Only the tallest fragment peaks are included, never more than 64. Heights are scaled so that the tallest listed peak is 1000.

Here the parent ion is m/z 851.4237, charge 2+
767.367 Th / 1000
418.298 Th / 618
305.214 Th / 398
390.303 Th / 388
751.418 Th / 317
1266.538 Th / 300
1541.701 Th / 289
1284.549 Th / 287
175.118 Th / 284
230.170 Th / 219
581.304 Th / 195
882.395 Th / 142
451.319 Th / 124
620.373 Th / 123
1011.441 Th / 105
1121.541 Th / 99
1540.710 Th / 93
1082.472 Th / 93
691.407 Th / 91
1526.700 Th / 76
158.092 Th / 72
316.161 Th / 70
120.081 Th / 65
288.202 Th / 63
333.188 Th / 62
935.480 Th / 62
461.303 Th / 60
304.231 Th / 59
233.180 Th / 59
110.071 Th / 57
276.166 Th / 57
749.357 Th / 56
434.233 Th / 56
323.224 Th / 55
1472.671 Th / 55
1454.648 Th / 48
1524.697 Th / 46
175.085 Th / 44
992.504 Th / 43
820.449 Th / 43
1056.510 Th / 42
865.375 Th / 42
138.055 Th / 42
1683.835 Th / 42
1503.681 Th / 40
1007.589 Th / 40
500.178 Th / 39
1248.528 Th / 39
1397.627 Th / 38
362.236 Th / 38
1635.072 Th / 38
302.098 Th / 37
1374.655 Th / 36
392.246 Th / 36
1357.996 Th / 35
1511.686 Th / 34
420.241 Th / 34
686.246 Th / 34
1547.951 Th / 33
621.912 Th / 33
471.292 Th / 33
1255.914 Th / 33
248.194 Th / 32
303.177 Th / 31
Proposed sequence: (tmtpro)-LW(ox)AEDGEFTSAR (very likely, 90%)
PTMs: a TMTpro tag on the N-terminus and oxidation on W2
Matched intensity: 65%
Taxon: Mus musculus
Neutral mass: 1700.833 Da
What each peak is: 120.081 = immonium F; 158.092 = y1-NH3+; 175.118 = y1+; 302.098 = int EDG; 305.214 = whole tag; 316.161 = y3-NH3+; 333.188 = y3+; 390.303 = a1+; 418.298 = b1+; 434.233 = y4+; 581.304 = y5+; 620.373 = b2+; 691.407 = b3+; 749.357 = y7-H2O+; 767.367 = y7+; 820.449 = b4+; 865.375 = y8-NH3+; 882.395 = y8+; 935.480 = b5+; 992.504 = b6+; 1011.441 = y9+; 1082.472 = y10+; 1121.541 = b7+; 1266.538 = y11-H2O+; 1284.549 = y11+

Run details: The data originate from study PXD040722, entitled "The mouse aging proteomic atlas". The sample comes from Mus musculus. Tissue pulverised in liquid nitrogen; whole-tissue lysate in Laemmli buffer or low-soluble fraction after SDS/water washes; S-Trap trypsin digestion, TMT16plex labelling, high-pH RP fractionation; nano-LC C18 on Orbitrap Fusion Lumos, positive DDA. Conditions of this sample: strain: C57BL/6J; genotype: wild type; mixed in run: ages 6, 15, 24 and 30 months. Protein digestion was performed with trypsin. MS used: Orbitrap Fusion Lumos.